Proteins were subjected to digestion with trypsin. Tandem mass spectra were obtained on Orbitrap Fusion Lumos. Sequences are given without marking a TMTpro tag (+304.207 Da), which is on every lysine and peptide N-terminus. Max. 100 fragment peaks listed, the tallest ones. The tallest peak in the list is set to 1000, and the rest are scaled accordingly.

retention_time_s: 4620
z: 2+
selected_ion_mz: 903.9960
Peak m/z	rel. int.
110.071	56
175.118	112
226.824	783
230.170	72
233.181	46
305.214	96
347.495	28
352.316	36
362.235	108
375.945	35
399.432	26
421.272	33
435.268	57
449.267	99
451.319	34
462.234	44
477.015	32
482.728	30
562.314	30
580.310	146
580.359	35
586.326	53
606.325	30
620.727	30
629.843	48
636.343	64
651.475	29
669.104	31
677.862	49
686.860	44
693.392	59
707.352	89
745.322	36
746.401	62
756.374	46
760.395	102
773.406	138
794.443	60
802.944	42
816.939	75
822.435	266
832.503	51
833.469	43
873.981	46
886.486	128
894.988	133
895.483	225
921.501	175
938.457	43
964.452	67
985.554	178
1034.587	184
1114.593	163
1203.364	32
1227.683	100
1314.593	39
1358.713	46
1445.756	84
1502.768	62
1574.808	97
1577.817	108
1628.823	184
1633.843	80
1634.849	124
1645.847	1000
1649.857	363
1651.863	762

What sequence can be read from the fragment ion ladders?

The neutral mass is 1805.977 Da for the 2+ precursor at m/z 903.9960.

y ladder, read from the C-terminal end, beginning with water plus a proton (19.018):
y1 175.118: +156.100 = R
y3 435.268: +260.150 = a gap consistent with F + L/I
y5 636.343: +201.075 = a gap consistent with N + S
y6 773.406: +137.063 = H
y7 886.486: +113.080 = L/I
y8 985.554: +99.068 = V
y9 1114.593: +129.039 = E
y10 1227.683: +113.090 = L/I
y11 1358.713: +131.030 = M
y12 1445.756: +87.043 = S
From the final y ion to the full peptide (MH+): 361.23 = G with the terminal +304.21

The b ladder begins at 1.007 (a proton) and is read from the N-terminus:
b1 362.235: +361.228 = G with the terminal +304.21
b2 449.267: +87.032 = S
b3 580.310: +131.043 = M
b4 693.392: +113.082 = L/I
b5 822.435: +129.043 = E
b6 921.501: +99.066 = V
b7 1034.587: +113.086 = L/I

The steps fix GSMLEVLH[201.075 Da][260.150 Da]R, where a mass stands for residues that they leave open. Read L as L or I.

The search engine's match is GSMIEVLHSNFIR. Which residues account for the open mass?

- SN: calculated 201.075, observed 201.075
- FI: calculated 260.152, observed 260.150
Whole peptide: calculated 1805.978 Da, measured 1805.977.

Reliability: 99%
Identified fragments:
* 110.071 = immonium H
* 175.118 = y1
* 305.214 = intact tag
* 362.235 = b1
* 421.272 = a2
* 435.268 = y3
* 449.267 = b2
* 462.234 = SNFI internal
* 580.310 = b3
* 586.326 = b8²⁺
* 629.843 = b9²⁺
* 636.343 = y5
* 677.862 = b10-H2O²⁺
* 686.860 = b10²⁺
* 693.392 = b4
* 756.374 = y6-NH3
* 760.395 = b11²⁺
* 773.406 = y6
* 794.443 = a5
* 816.939 = b12²⁺
* 822.435 = b5
* 886.486 = y7
* 894.988 = precursor-H2O²⁺
* 895.483 = precursor-NH3²⁺
* 921.501 = b6
* 985.554 = y8
* 1034.587 = b7
* 1114.593 = y9
* 1227.683 = y10
* 1358.713 = y11
* 1445.756 = y12
* 1502.768 = b11-NH3